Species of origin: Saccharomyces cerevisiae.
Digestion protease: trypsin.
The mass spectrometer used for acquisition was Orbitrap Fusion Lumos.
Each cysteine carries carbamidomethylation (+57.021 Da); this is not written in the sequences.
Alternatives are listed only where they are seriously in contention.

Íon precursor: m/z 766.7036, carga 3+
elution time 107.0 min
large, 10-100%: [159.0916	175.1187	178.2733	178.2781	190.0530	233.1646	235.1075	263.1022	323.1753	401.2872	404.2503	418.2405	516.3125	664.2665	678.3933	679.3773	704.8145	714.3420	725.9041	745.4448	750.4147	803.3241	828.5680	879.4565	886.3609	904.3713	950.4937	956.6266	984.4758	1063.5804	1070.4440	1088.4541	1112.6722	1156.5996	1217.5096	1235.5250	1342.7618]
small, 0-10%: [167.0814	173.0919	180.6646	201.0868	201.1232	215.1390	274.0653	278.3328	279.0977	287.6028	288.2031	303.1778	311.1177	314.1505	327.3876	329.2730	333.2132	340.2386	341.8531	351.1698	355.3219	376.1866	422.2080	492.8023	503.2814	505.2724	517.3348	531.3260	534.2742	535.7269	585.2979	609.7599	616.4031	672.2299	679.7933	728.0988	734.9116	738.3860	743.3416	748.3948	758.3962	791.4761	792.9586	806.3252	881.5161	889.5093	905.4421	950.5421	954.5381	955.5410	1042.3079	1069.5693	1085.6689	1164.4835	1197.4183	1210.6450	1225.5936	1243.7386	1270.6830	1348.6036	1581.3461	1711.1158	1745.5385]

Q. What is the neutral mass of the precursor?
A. 2297.089 Da, calculated as (m/z − 1.00728) × 3.

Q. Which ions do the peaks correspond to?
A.
ion	m/z
y1	175.1187
y2	288.2031
y3	401.2872
y4	516.3125
y5	679.3773
y6	750.4147
y7	879.4565
y8	950.4937
y9	1063.5804
y10	1210.6450
y13++	748.3948
b7	803.3241
b8	904.3713
b10	1088.4541
b11	1235.5250
b12	1348.6036
b6-H2O	672.2299
b8-H2O	886.3609
b10-H2O	1070.4440
b11-H2O	1217.5096

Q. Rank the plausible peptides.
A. AN(deam)CVDEITPSFIAEAYDLLR
Conf.: 95%
Alternatives: none

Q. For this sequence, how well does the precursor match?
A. Since the calculated m/z is 766.7035, the error works out to +0.2 ppm.

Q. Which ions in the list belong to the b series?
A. b7, b8, b10, b11 and b12.

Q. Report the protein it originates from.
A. DNA replication licensing factor MCM6 (MCM6, P53091), residues 813 to 832.

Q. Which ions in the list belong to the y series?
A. y1, y2, y3, y4, y5, y6, y7, y8, y9, y10 and y13.